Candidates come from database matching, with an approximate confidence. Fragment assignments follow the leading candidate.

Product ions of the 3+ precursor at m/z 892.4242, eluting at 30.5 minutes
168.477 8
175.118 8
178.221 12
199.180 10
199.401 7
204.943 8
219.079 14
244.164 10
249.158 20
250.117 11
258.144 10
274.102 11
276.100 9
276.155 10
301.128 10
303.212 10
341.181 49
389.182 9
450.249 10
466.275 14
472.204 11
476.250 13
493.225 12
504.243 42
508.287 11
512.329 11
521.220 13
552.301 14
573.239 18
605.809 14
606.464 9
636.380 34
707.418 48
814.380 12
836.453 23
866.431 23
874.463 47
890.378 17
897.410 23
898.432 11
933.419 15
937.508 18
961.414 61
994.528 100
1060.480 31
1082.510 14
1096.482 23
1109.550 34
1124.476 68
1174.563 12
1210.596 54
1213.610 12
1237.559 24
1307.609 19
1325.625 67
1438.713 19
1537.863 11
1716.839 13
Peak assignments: 303.212: y2 | 466.275: y3 | 636.380: y5 | 707.418: y6 | 836.453: y7 | 937.508: y8 | 994.528: y9 | 1109.550: y10 | 1210.596: y11 | 605.809: y11++ | 1325.625: y12 | 1438.713: y13 | 219.079: b2 | 276.100: b3 | 389.182: b4 | 890.378: b8 | 961.414: b9 | 1124.476: b10 | 1237.559: b11 | 1307.609: y12-H2O | 472.204: b9-H2O++ | 1060.480: b10-CH4SO | 933.419: a9 | 1096.482: a10 | 274.102: int(TDG) | 301.128: int(YH)
Proposed peptides:
#1 M(ox)AGIYHNSAYIIDTDGTEAGLYRK: almost certain
Mods: oxidation on M1
Formula: C117H179N31O39S
Theoretical neutral mass: 2674.2697 Da
Mass error: -7.1 ppm
Bond coverage: 17 of 23
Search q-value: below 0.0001
Taxon: Flavobacterium johnsoniae

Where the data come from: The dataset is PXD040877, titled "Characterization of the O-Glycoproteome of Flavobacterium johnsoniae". The sample was taken from Flavobacterium johnsoniae UW101. The sample: strain: UW101; material: soluble fraction; extract: SDS-PAGE gel bands, trypsin digest. Cleavage enzyme: trypsin. For these measurements the instrument was Orbitrap Fusion Lumos.